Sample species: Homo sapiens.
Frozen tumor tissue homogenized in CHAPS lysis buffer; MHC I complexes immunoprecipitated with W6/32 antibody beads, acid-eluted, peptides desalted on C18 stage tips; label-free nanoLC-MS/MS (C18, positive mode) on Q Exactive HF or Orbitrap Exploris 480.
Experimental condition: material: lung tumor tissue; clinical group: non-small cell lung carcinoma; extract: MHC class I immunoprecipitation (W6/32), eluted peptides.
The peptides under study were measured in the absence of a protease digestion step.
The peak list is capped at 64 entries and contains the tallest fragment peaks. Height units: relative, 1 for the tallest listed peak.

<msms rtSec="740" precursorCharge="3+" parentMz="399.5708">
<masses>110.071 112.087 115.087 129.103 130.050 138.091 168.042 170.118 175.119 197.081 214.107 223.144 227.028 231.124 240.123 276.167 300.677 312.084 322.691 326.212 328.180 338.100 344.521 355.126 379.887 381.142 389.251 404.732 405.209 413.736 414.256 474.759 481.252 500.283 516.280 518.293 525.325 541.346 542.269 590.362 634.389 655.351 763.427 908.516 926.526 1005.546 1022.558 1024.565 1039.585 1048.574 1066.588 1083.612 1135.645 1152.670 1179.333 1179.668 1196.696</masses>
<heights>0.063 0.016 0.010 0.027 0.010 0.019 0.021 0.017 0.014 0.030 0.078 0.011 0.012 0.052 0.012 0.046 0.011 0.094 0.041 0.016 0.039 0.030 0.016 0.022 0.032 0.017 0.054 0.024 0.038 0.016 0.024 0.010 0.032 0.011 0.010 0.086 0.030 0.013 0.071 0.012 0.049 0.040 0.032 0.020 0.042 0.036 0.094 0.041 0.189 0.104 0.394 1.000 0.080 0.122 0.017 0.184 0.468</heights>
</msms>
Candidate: TRRKHETRL 90%
Explained intensity: 23% | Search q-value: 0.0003 | Source protein: Lamin-B1 (LMNB1, P20700) | Position in protein: 219-227 | Measured neutral mass: 1195.691 Da | Residues whose order the peaks leave open: T1-R3, T7-L9
Peak identities: 389.25 [y3], 518.29 [y4], 655.35 [y5], 328.18 [y5²⁺], 414.26 [b3], 404.73 [b6²⁺], 500.28 [y4-H2O], 525.33 [b4-NH3], 1048.57 [b8-NH3], 1196.70 [p], 110.07 [immonium H], 112.09 [immonium R-NH3]